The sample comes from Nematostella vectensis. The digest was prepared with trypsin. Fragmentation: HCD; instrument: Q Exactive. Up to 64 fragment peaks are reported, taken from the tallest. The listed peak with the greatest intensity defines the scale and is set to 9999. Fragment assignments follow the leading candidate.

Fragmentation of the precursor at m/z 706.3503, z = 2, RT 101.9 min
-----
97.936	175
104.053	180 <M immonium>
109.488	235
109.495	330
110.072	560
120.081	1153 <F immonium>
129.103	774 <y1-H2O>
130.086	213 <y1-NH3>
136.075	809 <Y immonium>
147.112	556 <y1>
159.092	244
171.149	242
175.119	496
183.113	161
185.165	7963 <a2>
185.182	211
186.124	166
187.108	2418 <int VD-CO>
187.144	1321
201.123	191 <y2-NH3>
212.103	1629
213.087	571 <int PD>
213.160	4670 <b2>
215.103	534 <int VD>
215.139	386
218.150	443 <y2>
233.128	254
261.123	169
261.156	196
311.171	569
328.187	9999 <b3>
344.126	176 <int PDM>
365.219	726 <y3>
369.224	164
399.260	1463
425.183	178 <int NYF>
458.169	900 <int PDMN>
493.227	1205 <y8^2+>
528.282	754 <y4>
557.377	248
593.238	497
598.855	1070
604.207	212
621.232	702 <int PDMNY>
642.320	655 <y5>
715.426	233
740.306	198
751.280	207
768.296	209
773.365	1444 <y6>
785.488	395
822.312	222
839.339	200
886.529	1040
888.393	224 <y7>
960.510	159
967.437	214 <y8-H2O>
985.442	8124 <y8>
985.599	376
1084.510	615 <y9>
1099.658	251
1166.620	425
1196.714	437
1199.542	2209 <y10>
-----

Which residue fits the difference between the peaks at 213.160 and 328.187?
The difference is 115.027, which corresponds to aspartate (D), residue mass 115.027.

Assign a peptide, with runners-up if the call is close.
LVDVPDMNYFAK (confidence 0.99)

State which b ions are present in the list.
b2 and b3.

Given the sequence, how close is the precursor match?
The computed m/z is 706.3499; the error is therefore +0.5 ppm.

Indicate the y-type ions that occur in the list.
y1, y2, y3, y4, y5, y6, y7, y8, y9 and y10.

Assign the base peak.
The signal at m/z 328.187 is annotated b3: the first 3 residues (LVD), charge 1+.